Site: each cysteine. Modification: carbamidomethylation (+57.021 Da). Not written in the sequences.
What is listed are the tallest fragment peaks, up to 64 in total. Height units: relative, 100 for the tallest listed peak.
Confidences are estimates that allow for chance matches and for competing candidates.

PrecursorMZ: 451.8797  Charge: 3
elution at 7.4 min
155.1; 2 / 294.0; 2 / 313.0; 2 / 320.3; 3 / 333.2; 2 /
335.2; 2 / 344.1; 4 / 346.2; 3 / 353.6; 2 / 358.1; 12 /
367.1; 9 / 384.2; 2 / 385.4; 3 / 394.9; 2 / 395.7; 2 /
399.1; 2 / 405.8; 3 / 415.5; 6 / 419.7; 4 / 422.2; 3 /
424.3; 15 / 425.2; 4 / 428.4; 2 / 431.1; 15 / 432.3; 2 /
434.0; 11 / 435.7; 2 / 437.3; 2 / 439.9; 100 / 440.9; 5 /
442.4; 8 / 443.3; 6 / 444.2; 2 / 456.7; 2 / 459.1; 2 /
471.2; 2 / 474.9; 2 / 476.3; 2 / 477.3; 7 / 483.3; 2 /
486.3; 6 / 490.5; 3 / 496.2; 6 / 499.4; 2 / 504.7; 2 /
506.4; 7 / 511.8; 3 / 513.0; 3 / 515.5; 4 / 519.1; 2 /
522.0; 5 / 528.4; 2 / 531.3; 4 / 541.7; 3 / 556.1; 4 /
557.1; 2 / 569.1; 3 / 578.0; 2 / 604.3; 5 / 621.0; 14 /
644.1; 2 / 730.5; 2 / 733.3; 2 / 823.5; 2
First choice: KAIAM(+15.99)TTDCNGR (99%)
PTMs: oxidation on M5
Formula: C52H92N18O20S2
Calculated mass: 1352.6177 Da
Mass error: -0.3 ppm
Species: Trichococcus patagoniensis
Precursor neutral mass: 1352.617 Da
Peak assignments: 424.3 -> b8++; 621.0 -> y5; 358.1 -> b7-H2O++; 367.1 -> b7++ or b4-NH3; 531.3 -> b5; 346.2 -> y3; 733.3 -> b7

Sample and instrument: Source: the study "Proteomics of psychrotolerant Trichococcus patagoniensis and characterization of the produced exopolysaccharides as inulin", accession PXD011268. The sample originates from Trichococcus patagoniensis. Experimental condition: strain: DSM 18806T; material: cells; treatment: growth at 30 °C; extract: French press lysate, in-gel tryptic digest; fraction: gel slice a. Enzymatic digestion was performed using trypsin. Fragmentation was carried out by CID, with LTQ Orbitrap as the instrument. Fragment masses are of low resolution, good to about 0.5 m/z.